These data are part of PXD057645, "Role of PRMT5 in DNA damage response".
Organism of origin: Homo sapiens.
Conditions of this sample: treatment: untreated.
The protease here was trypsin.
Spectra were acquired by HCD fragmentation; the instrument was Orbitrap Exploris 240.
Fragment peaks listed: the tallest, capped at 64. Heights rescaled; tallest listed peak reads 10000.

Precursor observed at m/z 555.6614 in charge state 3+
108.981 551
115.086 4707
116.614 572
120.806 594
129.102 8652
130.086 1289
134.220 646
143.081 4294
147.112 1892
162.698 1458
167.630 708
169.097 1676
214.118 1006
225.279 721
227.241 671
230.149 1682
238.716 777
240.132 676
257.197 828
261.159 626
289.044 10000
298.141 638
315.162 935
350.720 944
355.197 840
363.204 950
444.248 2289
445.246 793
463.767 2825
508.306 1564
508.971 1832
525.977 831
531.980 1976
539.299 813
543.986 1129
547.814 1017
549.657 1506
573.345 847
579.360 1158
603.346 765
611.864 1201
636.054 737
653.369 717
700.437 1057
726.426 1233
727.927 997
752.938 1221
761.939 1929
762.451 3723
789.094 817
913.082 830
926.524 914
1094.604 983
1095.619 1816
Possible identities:
  AAATKKPAPEKKPAEK	0.99
Modified residues: none
Elemental formula: C74H129N21O22
Mass error: +0.2 ppm
Bonds covered: 10 of 15
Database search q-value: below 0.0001
Protein's organism: Homo sapiens
Residues the ladder does not order: P7-A8, P9-E10, P13-E15
Identified fragments:
* 115.086 = a2
* 129.102 = y1-H2O
* 130.086 = y1-NH3
* 143.081 = b2
* 147.112 = y1
* 214.118 = b3
* 298.141 = int(APE)
* 315.162 = b4
* 350.720 = y6(2+)
* 355.197 = int(PEK)
* 444.248 = y4
* 463.767 = y8(2+)
* 531.980 = y15(3+)
* 539.299 = y10-NH3(2+)
* 547.814 = y10(2+)
* 549.657 = p-H2O(3+)
* 603.346 = y11-NH3(2+)
* 611.864 = y11(2+)
* 700.437 = y6
* 726.426 = y13(2+)
* 752.938 = y14-H2O(2+)
* 761.939 = y14(2+)
* 926.524 = y8
* 1094.604 = y10